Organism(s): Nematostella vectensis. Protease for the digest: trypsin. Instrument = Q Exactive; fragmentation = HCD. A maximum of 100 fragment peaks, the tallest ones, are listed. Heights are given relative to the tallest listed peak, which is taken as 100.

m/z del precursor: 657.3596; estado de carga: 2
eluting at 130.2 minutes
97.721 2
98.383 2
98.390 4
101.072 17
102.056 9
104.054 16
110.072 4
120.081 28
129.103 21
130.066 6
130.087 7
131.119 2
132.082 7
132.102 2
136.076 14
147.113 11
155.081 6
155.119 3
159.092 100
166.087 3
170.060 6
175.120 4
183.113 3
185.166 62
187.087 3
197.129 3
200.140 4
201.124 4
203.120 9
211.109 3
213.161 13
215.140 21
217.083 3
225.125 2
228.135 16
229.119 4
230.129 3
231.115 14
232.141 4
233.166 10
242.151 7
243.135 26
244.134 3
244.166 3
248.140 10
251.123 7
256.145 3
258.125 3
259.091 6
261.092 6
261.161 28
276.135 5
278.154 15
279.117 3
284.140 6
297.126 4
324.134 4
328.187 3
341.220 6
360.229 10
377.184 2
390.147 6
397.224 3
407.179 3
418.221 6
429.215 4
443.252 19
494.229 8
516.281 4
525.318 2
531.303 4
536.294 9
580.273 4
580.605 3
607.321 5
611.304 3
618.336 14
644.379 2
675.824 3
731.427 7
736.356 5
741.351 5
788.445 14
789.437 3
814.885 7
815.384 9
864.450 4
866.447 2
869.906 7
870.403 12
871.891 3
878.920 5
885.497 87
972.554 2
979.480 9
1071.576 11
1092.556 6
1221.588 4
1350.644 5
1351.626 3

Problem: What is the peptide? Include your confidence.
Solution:
* LEWPGISLWGR | almost certain, 99%

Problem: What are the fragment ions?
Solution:
| m/z | ion |
|---|---|
| 175.120 | y1 |
| 232.141 | y2 |
| 418.221 | y3 |
| 531.303 | y4 |
| 618.336 | y5 |
| 731.427 | y6 |
| 788.445 | y7 |
| 885.497 | y8 |
| 443.252 | y8²⁺ |
| 1071.576 | y9 |
| 536.294 | y9²⁺ |
| 243.135 | b2 |
| 429.215 | b3 |
| 225.125 | b2-H2O |
| 215.140 | a2 |
| 102.056 | E immonium |
| 159.092 | W immonium |

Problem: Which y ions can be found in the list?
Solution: y1, y2, y3, y4, y5, y6, y7, y8 and y9.

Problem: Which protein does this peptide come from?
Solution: Dipeptidyl peptidase 2 (NEMVEDRAFT_v1g84126, A7RK54), residues 364 to 374.

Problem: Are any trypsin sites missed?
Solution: Count: 0.